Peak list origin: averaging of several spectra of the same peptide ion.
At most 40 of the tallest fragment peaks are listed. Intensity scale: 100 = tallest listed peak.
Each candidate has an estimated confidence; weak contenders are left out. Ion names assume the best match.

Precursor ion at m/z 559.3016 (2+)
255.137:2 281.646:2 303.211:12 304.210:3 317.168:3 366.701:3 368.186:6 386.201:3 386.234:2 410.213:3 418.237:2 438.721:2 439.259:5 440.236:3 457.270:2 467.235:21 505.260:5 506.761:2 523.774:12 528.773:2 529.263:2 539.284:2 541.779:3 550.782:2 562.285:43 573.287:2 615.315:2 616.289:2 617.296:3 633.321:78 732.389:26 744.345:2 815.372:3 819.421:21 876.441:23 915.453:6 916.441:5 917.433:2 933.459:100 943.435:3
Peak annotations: [(303.211, "y(2)"), (418.237, "y(3)"), (505.260, "y(4)"), (562.285, "y(5)"), (633.321, "y(6)"), (317.168, "y(6) 2+"), (732.389, "y(7)"), (366.701, "y(7) 2+"), (819.421, "y(8)"), (410.213, "y(8) 2+"), (876.441, "y(9)"), (438.721, "y(9) 2+"), (933.459, "y(10)"), (467.235, "y(10) 2+"), (523.774, "y(11) 2+"), (386.201, "b(5)"), (815.372, "b(10)"), (615.315, "y(6)-H2O"), (616.289, "y(6)-NH3"), (915.453, "y(10)-H2O"), (916.441, "y(10)-NH3"), (368.186, "b(5)-H2O"), (550.782, "p-NH3 2+"), (304.210, "y(2) isotope"), (917.433, "y(10)-NH3 isotope")]
Peptide call: ALGGSVAGSDKR (prob. 99%)
Molecular formula: C45H80N16O17 | Share of listed intensity explained: 91% | Cleavages seen: 10 of 11 | Residues whose order the peaks leave open: K11-R12

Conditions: Sample species: Zea mays. Ions fragmented via CID.